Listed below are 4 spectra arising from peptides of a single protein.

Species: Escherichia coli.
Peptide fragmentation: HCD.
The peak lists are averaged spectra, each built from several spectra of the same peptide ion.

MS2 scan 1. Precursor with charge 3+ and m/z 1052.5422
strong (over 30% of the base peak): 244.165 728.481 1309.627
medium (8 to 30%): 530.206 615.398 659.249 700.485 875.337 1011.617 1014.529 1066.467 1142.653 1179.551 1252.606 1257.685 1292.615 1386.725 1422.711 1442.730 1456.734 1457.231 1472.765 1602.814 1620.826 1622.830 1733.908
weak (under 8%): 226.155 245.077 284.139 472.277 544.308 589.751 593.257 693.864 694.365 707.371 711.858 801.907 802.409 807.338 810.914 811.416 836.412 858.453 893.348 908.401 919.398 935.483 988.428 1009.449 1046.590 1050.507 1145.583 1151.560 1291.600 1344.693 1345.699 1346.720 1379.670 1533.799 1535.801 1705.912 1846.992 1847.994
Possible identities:
1) RIVFVIPWMDEFSIIGTTDVEYKGDPK	near certain
What each peak is: {"226.155": "y2-H2O", "244.165": "y2", "245.077": "int(DE)", "284.139": "int(PW)", "530.206": "int(PWMD)", "544.308": "y5", "615.398": "b5", "659.249": "int(PWMDE)", "693.864": "b11(2+)", "694.365": "b11(2+) isotope", "700.485": "a6", "707.371": "y6", "711.858": "y13(2+)", "728.481": "b6", "801.907": "b13-H2O(2+)", "802.409": "b13-NH3(2+)", "810.914": "b13(2+)", "811.416": "b13(2+) isotope", "836.412": "y7", "858.453": "b14-H2O(2+)", "935.483": "y8", "1011.617": "b8", "1050.507": "y9", "1142.653": "b9", "1151.560": "y10", "1252.606": "y11", "1257.685": "b10", "1309.627": "y12", "1386.725": "b11", "1422.711": "y13", "1456.734": "b25(2+)", "1457.231": "b25(2+) isotope", "1533.799": "b12", "1535.801": "y14", "1602.814": "b13-H2O", "1620.826": "b13", "1622.830": "y15", "1705.912": "a14", "1733.908": "b14", "1846.992": "b15", "1847.994": "b15 isotope"}

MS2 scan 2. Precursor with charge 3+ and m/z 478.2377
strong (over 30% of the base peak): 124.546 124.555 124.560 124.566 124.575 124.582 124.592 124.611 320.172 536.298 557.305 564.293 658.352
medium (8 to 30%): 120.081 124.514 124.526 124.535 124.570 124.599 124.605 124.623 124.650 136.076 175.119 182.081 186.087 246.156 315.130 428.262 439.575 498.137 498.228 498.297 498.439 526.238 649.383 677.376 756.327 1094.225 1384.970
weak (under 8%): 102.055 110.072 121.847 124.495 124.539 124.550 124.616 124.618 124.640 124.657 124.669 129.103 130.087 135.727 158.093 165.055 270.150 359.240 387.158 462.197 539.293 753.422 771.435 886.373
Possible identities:
1) RYPFLTES(+79.97)LAR	near certain
What each peak is: {"102.055": "imm E", "120.081": "imm F", "136.076": "imm Y", "158.093": "y1-NH3", "175.119": "y1", "246.156": "y2", "320.172": "b2", "359.240": "y3", "428.262": "y4-H3PO4", "526.238": "y4", "536.298": "a4", "557.305": "y5-H3PO4", "564.293": "b4", "649.383": "a5", "658.352": "y6-H3PO4", "677.376": "b5", "756.327": "y6", "771.435": "y7-H3PO4"}

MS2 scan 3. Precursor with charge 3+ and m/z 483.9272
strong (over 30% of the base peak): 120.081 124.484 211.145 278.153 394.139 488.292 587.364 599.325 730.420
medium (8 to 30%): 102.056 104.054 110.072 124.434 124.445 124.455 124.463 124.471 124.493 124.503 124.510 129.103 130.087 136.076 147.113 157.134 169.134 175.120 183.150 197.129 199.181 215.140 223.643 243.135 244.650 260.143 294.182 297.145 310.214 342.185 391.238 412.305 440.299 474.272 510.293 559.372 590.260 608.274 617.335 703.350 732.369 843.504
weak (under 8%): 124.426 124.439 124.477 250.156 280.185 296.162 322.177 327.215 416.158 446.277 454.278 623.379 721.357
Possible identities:
1) RIGLFMYDHLGK	near certain
What each peak is: {"104.054": "imm M", "110.072": "imm H", "120.081": "imm F", "129.103": "y1-H2O", "130.087": "y1-NH3", "136.076": "imm Y", "147.113": "y1", "327.215": "b3", "412.305": "a4", "416.158": "int(YDH)", "440.299": "b4", "454.278": "y4", "559.372": "a5", "587.364": "b5", "732.369": "y6"}

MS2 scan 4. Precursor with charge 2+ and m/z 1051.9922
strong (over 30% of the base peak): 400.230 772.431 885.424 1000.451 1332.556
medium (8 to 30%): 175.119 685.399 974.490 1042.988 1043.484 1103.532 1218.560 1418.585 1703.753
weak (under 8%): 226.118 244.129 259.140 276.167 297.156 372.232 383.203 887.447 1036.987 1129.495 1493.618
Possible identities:
1) SGVRPLC(+57.02)DDESDSPQAITR	near certain
What each peak is: {"175.119": "y1", "226.118": "b3-H2O", "244.129": "b3", "259.140": "y2-NH3", "276.167": "y2", "297.156": "int(PQA)", "372.232": "a4", "383.203": "b4-NH3", "400.230": "b4", "685.399": "y6", "772.431": "y7", "885.424": "b8", "974.490": "y9", "1000.451": "b9", "1042.988": "parent-H2O(2+)", "1043.484": "parent-NH3(2+)", "1103.532": "y10", "1129.495": "b10", "1218.560": "y11", "1418.585": "b13", "1493.618": "y13", "1703.753": "y15"}

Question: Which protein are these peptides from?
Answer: Aerobic glycerol-3-phosphate dehydrogenase (glpD, P13035).

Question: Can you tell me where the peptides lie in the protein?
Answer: RIGLFMYDHLGK (102-113), RIVFVIPWMDEFSIIGTTDVEYKGDPK (254-280), SGVRPLCDDESDSPQAITR (314-332), RYPFLTESLAR (405-415).

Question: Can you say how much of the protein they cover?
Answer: Coverage 14% (69/501 residues).